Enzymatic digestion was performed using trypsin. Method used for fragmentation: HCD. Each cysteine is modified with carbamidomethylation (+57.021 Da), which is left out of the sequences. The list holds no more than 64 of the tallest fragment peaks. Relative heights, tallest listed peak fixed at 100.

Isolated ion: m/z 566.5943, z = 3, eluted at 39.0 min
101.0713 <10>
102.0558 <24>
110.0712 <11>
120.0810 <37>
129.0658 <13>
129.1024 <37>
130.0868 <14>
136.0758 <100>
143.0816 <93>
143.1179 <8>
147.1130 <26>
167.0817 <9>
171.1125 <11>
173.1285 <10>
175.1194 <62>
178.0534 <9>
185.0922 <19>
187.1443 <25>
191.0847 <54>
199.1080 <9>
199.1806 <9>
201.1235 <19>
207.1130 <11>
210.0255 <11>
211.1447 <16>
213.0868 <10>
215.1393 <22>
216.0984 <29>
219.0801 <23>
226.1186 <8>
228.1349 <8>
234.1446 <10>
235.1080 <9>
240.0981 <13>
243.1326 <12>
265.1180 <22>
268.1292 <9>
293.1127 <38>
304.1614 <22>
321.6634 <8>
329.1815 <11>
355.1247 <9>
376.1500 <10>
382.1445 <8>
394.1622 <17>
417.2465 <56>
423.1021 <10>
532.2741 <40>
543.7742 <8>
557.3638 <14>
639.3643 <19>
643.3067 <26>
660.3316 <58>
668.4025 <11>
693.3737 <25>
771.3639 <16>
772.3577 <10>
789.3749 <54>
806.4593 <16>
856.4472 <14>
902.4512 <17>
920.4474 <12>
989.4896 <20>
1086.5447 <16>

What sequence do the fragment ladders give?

The 3+ precursor at m/z 566.5943 corresponds to a neutral mass of 1696.761 Da.

The y ladder begins at 19.018 (water plus a proton) and is read from the C-terminus:
y1 175.1194: +156.1016 = R
y2 304.1614: +129.0420 = E
y3 417.2465: +113.0851 = L/I
y4 532.2741: +115.0276 = D
y5 660.3316: +128.0575 = Q
y6 789.3749: +129.0433 = E
y7 902.4512: +113.0763 = L/I
y8 989.4896: +87.0384 = S
y9 1086.5447: +97.0551 = P
Difference between MH+ and the last y ion: 611.22 = a stretch of undetermined residues

Here is the b series, read from the N-terminus and starting from a proton (1.007):
b2 219.0801: +218.0728 = maybe A + M(+15.99), or M + S; order not shown
b3 382.1445: +163.0644 = Y

Given the precursor mass, the b ion at 382.1445 and the y ion at 1086.5447 break bonds that are 230.09 apart: maybe E + T; order not shown

Result: (218.0728 Da)Y(230.09 Da)PSLEQDLER, incomplete where a mass is shown. Any L could be I.

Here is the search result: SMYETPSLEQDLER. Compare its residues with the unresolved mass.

218.0728 = SM (calculated 218.073)
230.09 = ET (calculated 230.090)
Its calculated mass is 1696.761 Da, and the precursor gives 1696.761.

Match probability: 0.99
Annotation: 101.0713 Imm-Q, 102.0558 Imm-E, 136.0758 Imm-Y, 167.0817 int(PS-H2O), 171.1125 int(TP-CO), 173.1285 int(SL-CO), 175.1194 y1+, 185.0922 int(PS), 191.0847 a2+, 199.1080 int(TP), 201.1235 int(SL), 215.1393 int(LE-CO), 219.0801 b2+, 243.1326 int(LE), 265.1180 int(YE-CO), 293.1127 int(YE), 304.1614 y2+, 321.6634 y5-H2O++, 376.1500 int(YET-H2O), 382.1445 b3+, 394.1622 int(YET), 417.2465 y3+, 532.2741 y4+, 543.7742 y9++, 643.3067 y5-NH3+, 660.3316 y5+, 771.3639 y6-H2O+, 789.3749 y6+, 902.4512 y7+, 989.4896 y8+, 1086.5447 y9+